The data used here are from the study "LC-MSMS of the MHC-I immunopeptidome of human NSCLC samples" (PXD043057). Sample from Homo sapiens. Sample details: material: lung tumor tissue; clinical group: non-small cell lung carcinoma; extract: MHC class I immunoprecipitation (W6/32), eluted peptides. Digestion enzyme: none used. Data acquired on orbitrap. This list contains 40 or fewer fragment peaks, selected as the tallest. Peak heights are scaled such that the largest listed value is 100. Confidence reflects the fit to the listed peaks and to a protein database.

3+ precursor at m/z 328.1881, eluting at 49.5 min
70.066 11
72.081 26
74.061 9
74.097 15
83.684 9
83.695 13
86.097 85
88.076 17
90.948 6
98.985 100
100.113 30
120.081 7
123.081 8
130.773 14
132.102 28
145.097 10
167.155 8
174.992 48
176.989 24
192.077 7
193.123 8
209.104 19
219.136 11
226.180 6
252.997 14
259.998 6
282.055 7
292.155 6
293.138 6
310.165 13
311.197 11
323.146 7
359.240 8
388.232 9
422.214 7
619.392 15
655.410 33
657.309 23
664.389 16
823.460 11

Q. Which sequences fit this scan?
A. {"AHNVKAMVL": "99%"}

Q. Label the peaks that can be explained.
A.
72.081 → imm V
86.097 → imm L/I
132.102 → y1
209.104 → b2
323.146 → b3
422.214 → b4

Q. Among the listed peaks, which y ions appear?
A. y1.